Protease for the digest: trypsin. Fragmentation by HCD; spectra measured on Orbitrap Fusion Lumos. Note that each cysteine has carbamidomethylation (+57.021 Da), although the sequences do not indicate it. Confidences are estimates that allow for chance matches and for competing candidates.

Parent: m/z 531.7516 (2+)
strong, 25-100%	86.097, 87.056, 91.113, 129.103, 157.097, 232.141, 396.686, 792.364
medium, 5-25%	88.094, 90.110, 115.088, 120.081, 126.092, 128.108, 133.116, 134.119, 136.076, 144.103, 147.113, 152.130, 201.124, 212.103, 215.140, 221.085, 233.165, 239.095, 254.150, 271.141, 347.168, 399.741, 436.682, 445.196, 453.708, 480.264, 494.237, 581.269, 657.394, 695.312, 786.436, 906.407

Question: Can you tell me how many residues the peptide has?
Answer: The peptide has 10 residues.

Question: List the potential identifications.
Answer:
1. GVNPNSFDGR (high)

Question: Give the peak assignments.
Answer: 87.06 = imm(N), 120.08 = imm(F), 129.10 = a2, 157.10 = b2, 212.10 = internal NP, 232.14 = y2, 271.14 = b3, 347.17 = y3, 396.69 = y7++, 445.20 = y8-NH3++, 453.71 = y8++, 494.24 = y4, 581.27 = y5, 695.31 = y6, 792.36 = y7, 906.41 = y8

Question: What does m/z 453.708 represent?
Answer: The ion at m/z 453.708 is y8++, corresponding to the last 8 residues (NPNSFDGR), charge 2+.

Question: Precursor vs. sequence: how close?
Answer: Referenced to the computed m/z of 531.7518, the error is -0.4 ppm.

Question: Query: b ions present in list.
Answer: b2 and b3.

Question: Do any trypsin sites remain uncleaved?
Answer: Missed sites: 0.